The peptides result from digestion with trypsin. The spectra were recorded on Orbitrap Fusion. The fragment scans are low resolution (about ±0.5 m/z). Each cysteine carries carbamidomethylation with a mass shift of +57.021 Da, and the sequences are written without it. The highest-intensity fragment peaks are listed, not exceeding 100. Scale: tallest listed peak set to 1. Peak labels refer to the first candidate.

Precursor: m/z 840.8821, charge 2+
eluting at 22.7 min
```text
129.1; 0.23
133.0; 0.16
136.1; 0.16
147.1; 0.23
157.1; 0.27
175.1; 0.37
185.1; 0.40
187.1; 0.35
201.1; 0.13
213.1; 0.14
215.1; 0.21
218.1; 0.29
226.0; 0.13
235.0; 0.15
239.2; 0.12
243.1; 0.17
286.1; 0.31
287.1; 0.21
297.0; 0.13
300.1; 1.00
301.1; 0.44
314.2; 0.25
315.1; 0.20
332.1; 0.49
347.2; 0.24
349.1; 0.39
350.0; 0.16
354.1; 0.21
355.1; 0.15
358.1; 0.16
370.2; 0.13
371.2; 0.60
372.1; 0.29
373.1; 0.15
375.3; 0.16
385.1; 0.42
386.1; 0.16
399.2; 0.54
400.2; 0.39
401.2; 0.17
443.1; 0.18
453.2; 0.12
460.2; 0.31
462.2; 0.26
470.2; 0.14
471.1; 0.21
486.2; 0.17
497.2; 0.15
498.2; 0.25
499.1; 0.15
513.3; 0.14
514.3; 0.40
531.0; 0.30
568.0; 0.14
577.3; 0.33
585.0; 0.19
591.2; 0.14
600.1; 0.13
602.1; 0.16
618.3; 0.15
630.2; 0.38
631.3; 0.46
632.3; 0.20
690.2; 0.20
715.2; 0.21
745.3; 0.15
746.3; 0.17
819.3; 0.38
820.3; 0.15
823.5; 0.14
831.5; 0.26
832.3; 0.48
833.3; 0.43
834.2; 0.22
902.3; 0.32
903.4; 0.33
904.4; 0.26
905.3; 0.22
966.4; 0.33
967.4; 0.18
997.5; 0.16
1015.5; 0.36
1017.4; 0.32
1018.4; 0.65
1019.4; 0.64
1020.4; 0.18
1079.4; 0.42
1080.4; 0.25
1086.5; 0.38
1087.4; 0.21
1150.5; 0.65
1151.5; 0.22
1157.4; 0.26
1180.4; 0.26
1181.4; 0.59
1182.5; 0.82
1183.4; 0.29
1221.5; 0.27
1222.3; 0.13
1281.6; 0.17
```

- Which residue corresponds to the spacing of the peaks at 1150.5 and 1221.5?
  The step is 71.0; alanine (A) has residue mass 71.0 and matches it.

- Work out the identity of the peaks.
  129.1 (y1-H2O); 133.0 (a1); 147.1 (y1); 218.1 (b2); 243.1 (y2-NH3); 314.2 (b3-H2O); 332.1 (b3); 347.2 (y3); 443.1 (b4-NH3); 460.2 (b4); 462.2 (y4); 531.0 (b5); 577.3 (y5); 585.0 (b6-NH3); 602.1 (b6); 690.2 (y6); 715.2 (b7); 819.3 (y7); 820.3 (y7 iso1); 966.4 (y8); 967.4 (y8 iso1); 1079.4 (y9); 1080.4 (y9 iso1); 1150.5 (y10); 1151.5 (y10 iso1); 1221.5 (y11); 1222.3 (y11 iso1)

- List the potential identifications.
  - CGNQAALM(+15.99)ELDDSLK (almost certain)

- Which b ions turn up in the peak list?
  b2, b3, b4, b5, b6 and b7.

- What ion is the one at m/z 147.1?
  The signal at m/z 147.1 is annotated y1: the last residue (K), charge 1+.

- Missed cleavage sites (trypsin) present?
  The peptide contains none.